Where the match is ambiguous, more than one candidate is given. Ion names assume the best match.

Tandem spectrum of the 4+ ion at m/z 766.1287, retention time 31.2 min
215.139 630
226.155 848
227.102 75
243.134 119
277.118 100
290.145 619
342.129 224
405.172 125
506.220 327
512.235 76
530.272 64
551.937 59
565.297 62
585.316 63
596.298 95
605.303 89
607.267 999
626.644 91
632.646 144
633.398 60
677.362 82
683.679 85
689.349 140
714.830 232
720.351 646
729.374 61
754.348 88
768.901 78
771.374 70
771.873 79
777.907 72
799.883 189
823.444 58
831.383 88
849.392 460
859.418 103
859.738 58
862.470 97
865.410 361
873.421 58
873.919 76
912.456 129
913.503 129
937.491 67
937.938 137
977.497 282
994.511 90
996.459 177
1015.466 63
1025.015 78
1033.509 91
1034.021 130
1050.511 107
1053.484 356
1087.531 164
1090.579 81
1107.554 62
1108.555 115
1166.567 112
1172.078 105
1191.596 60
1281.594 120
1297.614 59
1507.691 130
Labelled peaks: 290.145 (y2 +DR), 405.172 (y3 +D), 506.220 (y4 +T), 607.267 (y5 +T), 720.351 (y6 +I), 849.392 (y7 +E), 996.459 (y8 +F), 1053.484 (y9 +G), 1166.567 (y10 +L), 1281.594 (y11 +D), 1507.691 (y13 +PE), 754.348 (y13++), 1015.466 (y17++), 1297.614 (y23++), 865.410 (y23+++), 243.134 (b2 +EL), 585.316 (b11++), 777.907 (b14++ +FTH), 632.646 (b17+++ +PED), 689.349 (b19+++ +LG), 831.383 (y7-H2O), 937.938 (y16-H2O++), 768.901 (b14-H2O++), 1025.015 (b19-NH3++), 215.139 (a2), 226.155 (int PK), 227.102 (int PE), 277.118 (int FE), 342.129 (int PED), 512.235 (int PEDLG), 565.297 (int PPEGAI), 605.303 (int PEGAIH)
Suggested sequence: ELPKPPEGAIHFTHPEDLGFEITTDDR
Posterior probability: 0.99
PTMs: none; Molecular formula: C137H205N35O45; Calculated mass: 3060.4829 Da; Mass error: +0.9 ppm; Source protein: 5,10-methenyltetrahydromethanopterin hydrogenase (hmd, Q50758); Protein positions: 106-132; Organism: Methanothermobacter thermautotrophicus; Order taken from the database: E1-L2, P3-K4, P5-I10, F12-H14, P15-E16, D26-R27
Probably mixed in: IITHPNFNGNTLDNDIM(+15.99)LIK, 3+, precursor 767.06. Ions: 633.398 (y5), 823.444 (b7), 862.470 (y7), 937.491 (b8), 977.497 (y8), 994.511 (b9), 1090.579 (y9), 1108.555 (b10)

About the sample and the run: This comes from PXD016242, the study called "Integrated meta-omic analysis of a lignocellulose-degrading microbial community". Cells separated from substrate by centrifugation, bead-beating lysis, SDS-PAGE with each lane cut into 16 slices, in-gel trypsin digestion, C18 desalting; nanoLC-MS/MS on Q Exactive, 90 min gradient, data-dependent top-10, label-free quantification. Experimental condition: organism: SEM1b microbial consortium (Ruminiclostridium thermocellum, Coprothermobacter proteolyticus, Methanothermobacter thermautotrophicus and others); material: cells from culture; medium: spruce cellulose medium; time: 13 h. The protease used was trypsin. Acquired on Q Exactive with HCD.